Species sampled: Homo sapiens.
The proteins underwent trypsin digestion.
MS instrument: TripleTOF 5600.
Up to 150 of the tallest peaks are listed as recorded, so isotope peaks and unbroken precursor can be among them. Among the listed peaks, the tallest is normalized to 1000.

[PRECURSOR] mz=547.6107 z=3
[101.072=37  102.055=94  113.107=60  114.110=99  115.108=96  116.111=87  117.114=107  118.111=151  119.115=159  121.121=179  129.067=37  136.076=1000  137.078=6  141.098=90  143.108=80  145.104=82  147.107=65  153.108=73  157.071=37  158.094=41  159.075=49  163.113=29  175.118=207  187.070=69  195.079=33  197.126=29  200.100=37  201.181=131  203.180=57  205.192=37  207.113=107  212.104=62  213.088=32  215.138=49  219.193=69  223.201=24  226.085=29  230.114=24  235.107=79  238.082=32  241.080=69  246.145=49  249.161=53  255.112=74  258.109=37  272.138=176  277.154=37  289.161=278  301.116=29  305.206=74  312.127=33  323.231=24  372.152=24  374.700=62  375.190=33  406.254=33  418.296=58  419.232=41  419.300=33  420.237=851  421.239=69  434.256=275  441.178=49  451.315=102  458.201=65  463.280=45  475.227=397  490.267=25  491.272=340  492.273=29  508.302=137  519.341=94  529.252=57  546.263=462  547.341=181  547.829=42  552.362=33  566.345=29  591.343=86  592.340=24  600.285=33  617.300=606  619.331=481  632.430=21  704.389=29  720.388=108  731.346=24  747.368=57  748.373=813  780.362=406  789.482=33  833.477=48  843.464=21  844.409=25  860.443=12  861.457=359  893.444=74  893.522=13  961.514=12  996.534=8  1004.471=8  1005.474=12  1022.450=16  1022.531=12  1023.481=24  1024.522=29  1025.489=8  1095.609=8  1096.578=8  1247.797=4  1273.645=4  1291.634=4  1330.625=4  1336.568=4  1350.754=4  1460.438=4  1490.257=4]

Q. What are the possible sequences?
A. [+304.2054]-DAQELYAAGENR [99%]

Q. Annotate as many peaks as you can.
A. 136.08 = immonium Y | 420.24 = b1 | 748.37 = b4 | 617.30 = y6 | 619.33 = b3 | 780.36 = y7 | 475.23 = y4 | 861.46 = b5 | 491.27 = b2 | 289.16 = y2 | 175.12 = y1 | 121.12 = tag reporter | 272.14 = y2-NH3 | 119.12 = tag reporter | 118.11 = tag reporter | 117.11 = tag reporter | 207.11 = YA-CO internal | 114.11 = tag reporter | 115.11 = tag reporter | 102.06 = immonium E | 116.11 = tag reporter | 591.34 = a3 | 235.11 = YA internal | 893.44 = y8 | 187.07 = GE internal | 421.24 = b1 13C | 458.20 = y4-NH3 | 113.11 = tag reporter | 249.16 = LY-CO internal | 159.08 = GE-CO internal | 463.28 = a2 | 158.09 = y1-NH3 | 129.07 = AG internal | 101.07 = immonium Q | 258.11 = QE internal | 277.15 = LY internal | 492.27 = b2 13C | 1024.52 = b6 | 230.11 = QE-CO internal | 731.35 = b4-NH3 | 372.15 = AGEN internal | 1005.47 = y9-NH3 | 1004.47 = y9-H2O | 137.08 = immonium Y 13C

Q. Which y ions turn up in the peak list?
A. y1, y2, y4, y6, y7 and y8.

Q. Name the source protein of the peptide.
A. Annexin A11 (ANXA11, P50995), residues 360 to 371.

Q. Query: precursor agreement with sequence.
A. By calculation the m/z is 547.6109, which means an error of -0.4 ppm.